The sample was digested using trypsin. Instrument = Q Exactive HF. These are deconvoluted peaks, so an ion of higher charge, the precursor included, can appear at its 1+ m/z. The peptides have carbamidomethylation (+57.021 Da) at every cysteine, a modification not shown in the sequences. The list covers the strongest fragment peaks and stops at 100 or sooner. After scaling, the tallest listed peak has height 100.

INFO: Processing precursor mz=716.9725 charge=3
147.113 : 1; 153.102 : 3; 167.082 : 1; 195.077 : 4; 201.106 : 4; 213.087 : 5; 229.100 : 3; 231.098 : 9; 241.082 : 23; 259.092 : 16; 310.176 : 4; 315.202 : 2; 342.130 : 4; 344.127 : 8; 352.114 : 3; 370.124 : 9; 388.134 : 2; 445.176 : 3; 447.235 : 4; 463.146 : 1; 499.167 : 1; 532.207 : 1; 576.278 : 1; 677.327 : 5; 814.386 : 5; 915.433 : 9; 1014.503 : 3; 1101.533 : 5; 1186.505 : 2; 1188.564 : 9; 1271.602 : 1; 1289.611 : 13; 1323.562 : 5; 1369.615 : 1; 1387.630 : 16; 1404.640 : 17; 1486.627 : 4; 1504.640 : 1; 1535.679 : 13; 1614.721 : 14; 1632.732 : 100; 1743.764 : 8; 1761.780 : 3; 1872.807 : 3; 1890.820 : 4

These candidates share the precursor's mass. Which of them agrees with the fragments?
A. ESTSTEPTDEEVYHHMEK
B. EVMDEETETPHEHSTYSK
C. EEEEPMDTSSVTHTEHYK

Answer: C

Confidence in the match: 0.99
Ion assignments: y14 (1632.732); b2-H2O (241.082); y12 (1404.640); b2 (259.092); y14-H2O (1614.721); y11 (1289.611); y13 (1535.679); b3-H2O (370.124); y10 (1188.564); y7 (915.433); a2 (231.098); y15-H2O (1743.764); int PMD (344.127); y9 (1101.533); y5 (677.327); y6 (814.386); y2 (310.176); y16 (1890.820); int PM-CO (201.106); y3 (447.235); y16-H2O (1872.807); y15 (1761.780); y8 (1014.503); int PM (229.100); int PMDT (445.176); b3 (388.134); y4 (576.278); int PMDTS (532.207); y1 (147.113); b4-H2O (499.167); y11-H2O (1271.602)